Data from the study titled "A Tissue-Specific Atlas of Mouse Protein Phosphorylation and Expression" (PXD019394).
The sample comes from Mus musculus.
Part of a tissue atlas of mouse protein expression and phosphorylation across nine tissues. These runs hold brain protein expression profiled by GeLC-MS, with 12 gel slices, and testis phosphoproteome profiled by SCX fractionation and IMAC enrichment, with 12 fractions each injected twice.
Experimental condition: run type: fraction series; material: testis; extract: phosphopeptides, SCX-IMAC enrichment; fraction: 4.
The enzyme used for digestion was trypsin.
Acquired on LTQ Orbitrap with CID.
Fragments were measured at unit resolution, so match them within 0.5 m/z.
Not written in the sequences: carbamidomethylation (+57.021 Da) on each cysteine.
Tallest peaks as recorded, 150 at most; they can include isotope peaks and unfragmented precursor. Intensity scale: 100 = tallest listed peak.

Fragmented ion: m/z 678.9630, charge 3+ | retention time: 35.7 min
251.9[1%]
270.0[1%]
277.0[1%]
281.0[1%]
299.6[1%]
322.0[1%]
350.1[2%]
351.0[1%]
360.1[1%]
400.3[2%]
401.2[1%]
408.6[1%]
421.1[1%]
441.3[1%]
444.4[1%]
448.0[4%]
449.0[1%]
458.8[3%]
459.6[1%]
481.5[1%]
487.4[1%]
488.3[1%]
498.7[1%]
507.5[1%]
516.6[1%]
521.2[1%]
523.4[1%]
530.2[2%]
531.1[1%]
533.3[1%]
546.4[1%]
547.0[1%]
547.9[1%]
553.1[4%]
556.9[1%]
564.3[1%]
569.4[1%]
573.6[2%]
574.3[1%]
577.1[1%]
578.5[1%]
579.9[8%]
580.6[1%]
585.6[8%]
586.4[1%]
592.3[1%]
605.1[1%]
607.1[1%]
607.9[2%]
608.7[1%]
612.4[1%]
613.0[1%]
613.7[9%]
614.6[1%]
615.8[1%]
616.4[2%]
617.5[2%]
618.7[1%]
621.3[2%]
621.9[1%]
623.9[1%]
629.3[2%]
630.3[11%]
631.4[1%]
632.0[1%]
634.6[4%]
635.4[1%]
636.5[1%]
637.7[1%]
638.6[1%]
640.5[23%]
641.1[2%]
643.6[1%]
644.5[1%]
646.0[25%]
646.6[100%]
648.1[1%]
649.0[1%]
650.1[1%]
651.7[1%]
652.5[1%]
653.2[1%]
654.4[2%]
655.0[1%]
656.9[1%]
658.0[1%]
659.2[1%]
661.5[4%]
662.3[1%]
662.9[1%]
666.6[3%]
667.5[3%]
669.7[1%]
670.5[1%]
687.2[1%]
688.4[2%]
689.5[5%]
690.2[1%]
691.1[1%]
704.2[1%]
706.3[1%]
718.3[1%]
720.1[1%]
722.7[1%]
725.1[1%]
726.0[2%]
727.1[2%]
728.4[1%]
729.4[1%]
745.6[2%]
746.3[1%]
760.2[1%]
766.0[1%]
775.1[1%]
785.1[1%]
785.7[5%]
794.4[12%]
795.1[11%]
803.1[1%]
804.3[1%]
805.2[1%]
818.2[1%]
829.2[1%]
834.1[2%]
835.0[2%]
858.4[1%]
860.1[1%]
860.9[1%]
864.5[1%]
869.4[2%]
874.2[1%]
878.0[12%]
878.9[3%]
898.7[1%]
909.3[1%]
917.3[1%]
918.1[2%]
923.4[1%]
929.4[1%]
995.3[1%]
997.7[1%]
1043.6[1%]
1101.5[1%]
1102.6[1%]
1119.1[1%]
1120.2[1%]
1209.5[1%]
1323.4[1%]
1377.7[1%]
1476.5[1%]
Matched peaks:
458.8: y9++
646.0: y13++
689.5: y14++ +S
794.4: y16++ +PL
878.0: y17++ +S(+79.97)
585.6: y17+++
448.0: b3 +S(+79.97)LS(+79.97)
553.1: y17-H3PO4+++
579.9: y17-H2O+++
661.5: b13-H3PO4++
630.3: a5
646.6: parent-H3PO4+++
449.0: b3 isotope
Candidates, best first:
1. S(+79.97)LS(+79.97)PLSGTTDTKAESPAGR [near certain, 98%]
Modified residues: phosphorylation on S1 and phosphorylation on S3 | Formula: C77H133N23O37P2 | Calculated monoisotopic mass: 2033.8708 Da | Matched intensity: 55% | Cleavages seen: 5 of 18 | Species: Mus musculus | Observed mass: 2033.867 Da | Stretches of unproven order: S1-L2, P4-L5, G7-D10, T11-R19